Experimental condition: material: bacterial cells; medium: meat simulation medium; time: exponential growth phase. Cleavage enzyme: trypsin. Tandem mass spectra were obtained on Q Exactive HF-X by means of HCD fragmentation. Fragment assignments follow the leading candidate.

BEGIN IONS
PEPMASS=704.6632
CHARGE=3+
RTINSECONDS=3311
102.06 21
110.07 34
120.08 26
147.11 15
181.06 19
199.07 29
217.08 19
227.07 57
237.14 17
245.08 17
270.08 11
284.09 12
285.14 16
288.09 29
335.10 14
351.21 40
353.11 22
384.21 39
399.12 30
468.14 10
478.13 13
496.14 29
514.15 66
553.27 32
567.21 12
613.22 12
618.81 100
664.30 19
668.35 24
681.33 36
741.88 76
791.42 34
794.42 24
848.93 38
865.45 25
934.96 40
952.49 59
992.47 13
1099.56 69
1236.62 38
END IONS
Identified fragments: y12^2+ at 618.81, y14^2+ at 741.88, y11 at 1099.56, b5-17 at 514.15, y10 at 952.49, b2-17 at 227.07, y18^2+ at 934.96, internal FVH at 384.21, y16^2+ at 848.93, y12 at 1236.62, y7 at 681.33, imm. H at 110.07, y15^2+ at 791.42, b4-17 at 399.12, internal GDD at 288.09, imm. F at 120.08, y9 at 865.45, y8 at 794.42, y13^2+ at 668.35, a1 at 102.06, y7-17 at 664.30, internal VH at 237.14, internal HF at 285.14, b6-17 at 613.22, b3-17 at 284.09
Potential peptides:
1. ENGDDVFVHFSAIGGDGFKT (0.90)
Formula: C94H134N24O32; Precursor mass error: +3.9 ppm; Intensity explained: 76%; Peptide ends: one end was not made by the enzyme; Order not shown by the fragments: E1-N2, G3-D4, G14-T20